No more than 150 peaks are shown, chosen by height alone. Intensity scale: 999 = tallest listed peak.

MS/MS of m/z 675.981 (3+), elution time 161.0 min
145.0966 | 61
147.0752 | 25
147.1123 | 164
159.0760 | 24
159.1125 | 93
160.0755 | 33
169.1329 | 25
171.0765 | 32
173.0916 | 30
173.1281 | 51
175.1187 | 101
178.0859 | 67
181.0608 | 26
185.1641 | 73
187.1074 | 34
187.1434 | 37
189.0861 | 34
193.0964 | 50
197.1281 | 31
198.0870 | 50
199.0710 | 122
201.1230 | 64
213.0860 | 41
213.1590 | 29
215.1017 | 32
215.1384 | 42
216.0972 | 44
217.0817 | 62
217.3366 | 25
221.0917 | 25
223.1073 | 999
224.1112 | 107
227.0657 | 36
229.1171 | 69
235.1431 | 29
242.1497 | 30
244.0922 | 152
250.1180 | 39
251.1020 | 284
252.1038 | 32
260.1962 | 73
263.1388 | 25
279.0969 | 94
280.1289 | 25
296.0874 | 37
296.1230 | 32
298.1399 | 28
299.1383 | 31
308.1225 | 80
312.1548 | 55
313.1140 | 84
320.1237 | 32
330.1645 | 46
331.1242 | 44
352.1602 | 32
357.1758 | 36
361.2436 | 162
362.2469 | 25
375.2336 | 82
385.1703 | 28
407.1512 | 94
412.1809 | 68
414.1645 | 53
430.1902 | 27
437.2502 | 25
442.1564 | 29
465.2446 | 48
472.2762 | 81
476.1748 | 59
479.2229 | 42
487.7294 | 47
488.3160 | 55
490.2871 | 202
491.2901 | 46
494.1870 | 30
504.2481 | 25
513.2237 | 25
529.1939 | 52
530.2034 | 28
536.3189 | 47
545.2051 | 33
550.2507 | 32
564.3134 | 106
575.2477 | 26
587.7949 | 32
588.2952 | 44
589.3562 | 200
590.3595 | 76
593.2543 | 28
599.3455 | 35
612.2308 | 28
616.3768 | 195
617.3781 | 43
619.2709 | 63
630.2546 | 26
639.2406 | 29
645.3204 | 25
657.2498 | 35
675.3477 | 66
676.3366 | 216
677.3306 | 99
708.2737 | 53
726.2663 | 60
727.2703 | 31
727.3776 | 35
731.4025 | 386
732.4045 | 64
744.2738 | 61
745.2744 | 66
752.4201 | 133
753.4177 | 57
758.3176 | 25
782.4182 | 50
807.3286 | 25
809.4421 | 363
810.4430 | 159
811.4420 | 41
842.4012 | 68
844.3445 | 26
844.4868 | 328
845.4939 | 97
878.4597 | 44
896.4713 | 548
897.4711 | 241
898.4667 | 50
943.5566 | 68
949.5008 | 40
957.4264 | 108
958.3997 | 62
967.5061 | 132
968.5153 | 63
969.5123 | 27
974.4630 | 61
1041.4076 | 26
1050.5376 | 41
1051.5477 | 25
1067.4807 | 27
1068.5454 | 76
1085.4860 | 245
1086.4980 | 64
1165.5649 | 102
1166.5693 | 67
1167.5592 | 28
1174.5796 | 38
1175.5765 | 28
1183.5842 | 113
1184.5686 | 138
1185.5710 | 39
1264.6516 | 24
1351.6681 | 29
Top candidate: SYYDQSVDTASGYVETIK
Assignment confidence: 99%
Modifications: none
Formula: C89H132N20O34
Explained intensity: 59%
Bonds covered: 16 of 17
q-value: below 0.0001
Neutral mass: 2024.921 Da
Residues the ladder does not order: S1-Y2
Marked peaks: 223.1073 a2+, 896.4713 y8+, 809.4421 y7+, 251.1020 b2+, 897.4711 y8+ 13C, 490.2871 y4+, 589.3562 y5+, 147.1123 y1+, 361.2436 y3+, 810.4430 y7+ 13C, 244.0922 int(DQ), 752.4201 y6+, 967.5061 y9+, 199.0710 int(DT-H2O), 1183.5842 y11+, 224.1112 a2+ 13C, 1165.5649 y11-H2O+, 279.0969 int(YD), 159.1125 int(SV-CO), 313.1140 int(DQS-H2O), 472.2762 y4-H2O+, 308.1225 int(SGY), 590.3595 y5+ 13C, 1068.5454 y10+, 260.1962 y2+, 229.1171 int(VE), 1166.5693 y11-H2O+ 13C, 201.1230 int(VE-CO), 968.5153 y9+ 13C, 217.0817 int(DT), 744.2738 b6+, 145.0966 int(TA-CO), 726.2663 b6-H2O+, 753.4177 y6+ 13C, 312.1548 int(VET-H2O), 414.1645 b3+, 529.1939 b4+, 193.0964 int(GY-CO), 898.4667 y8+ 13C2, 198.0870 int(QS-H2O), 330.1645 int(VET), 491.2901 y4+ 13C, 878.4597 y8-H2O+, 216.0972 int(QS), 331.1242 int(DQS), 215.1384 int(TI), 811.4420 y7+ 13C2, 1050.5376 y10-H2O+, 949.5008 y9-H2O+, 187.1434 int(TI-CO), 657.2498 b5+, 189.0861 int(DT-CO), 187.1074 int(SV), 252.1038 b2+ 13C, 215.1017 int(VD), 197.1281 int(TI-H2O), 727.2703 b6-H2O+ 13C, 173.0916 int(TA), 494.1870 int(YDQS), 442.1564 int(YYD), 639.2406 b5-H2O+, 235.1431 int(YV-CO), 1351.6681 y13-H2O+, 430.1902 int(DQSV), 969.5123 y9+ 13C2, 1041.4076 b9-H2O+, 221.0917 int(GY), 263.1388 int(YV), 362.2469 y3+ 13C, 1051.5477 y10-H2O+ 13C, 159.0760 int(AS), 1264.6516 y12-H2O+

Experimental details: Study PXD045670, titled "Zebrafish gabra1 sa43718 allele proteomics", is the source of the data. This one is from Danio rerio. Sample conditions: material: whole brain homogenate. Proteolysis: trypsin. Data were collected on Q Exactive.